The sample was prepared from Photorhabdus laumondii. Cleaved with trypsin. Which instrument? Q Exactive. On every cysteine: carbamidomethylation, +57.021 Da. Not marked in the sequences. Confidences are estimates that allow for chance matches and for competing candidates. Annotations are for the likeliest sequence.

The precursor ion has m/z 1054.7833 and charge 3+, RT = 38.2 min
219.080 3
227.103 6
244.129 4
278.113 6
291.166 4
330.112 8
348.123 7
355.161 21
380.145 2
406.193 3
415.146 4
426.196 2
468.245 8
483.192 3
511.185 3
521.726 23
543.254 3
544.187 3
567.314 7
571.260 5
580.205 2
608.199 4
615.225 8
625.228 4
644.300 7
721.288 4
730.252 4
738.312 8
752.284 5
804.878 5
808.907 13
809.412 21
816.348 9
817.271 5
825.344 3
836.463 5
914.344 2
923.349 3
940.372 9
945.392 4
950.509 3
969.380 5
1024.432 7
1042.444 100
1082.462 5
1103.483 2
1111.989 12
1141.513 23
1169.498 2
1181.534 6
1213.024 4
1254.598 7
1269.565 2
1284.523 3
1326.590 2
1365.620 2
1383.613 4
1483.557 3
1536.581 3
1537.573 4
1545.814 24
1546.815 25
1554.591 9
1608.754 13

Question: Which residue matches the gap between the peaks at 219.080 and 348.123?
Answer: The two peaks differ by 129.043; this matches glutamate (E), residue mass 129.043.

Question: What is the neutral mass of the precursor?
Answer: With 1.00728 as the proton mass, (m/z − 1.00728) × 3 = 3161.328 Da.

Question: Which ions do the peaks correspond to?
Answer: 1042.444 is y10 | 521.726 is y10^2 | 1141.513 is y11 | 355.161 is PEQ internal | 1608.754 is y15 | 1111.989 is y21^2 | 1554.591 is b14 | 816.348 is y8 | 940.372 is b8 | 330.112 is b3-H2O | 615.225 is PSDDEA internal | 738.312 is b6 | 468.245 is PEQI internal | 644.300 is y6 | 348.123 is b3 | 1254.598 is y12 | 567.314 is PEQIV internal | 1024.432 is y10-H2O | 227.103 is PE internal | 278.113 is YN internal | 804.878 is y15^2 | 571.260 is y11^2 | 1213.024 is y23^2 | 1537.573 is b14-NH3 | 415.146 is DPSD internal | 291.166 is y3 | 721.288 is b6-NH3 | 945.392 is y9 | 608.199 is b5-NH3 | 625.228 is b5 | 1536.581 is b14-H2O | 543.254 is y5 | 544.187 is PSDDE internal | 219.080 is b2 | 923.349 is b8-NH3 | 483.192 is a4 | 511.185 is b4 | 406.193 is y4 | 1483.557 is b13 | 825.344 is b7 | 1103.483 is y21-NH3^2 | 1326.590 is y25^2 | 380.145 is SEY internal | 426.196 is APEQ internal | 1269.565 is y24^2 | 1365.620 is y13-NH3 | 1169.498 is y22^2

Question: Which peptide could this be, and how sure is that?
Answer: {"MSEYNLSDPSDDEAPEQIVPEGDTHDSGK": "99%"}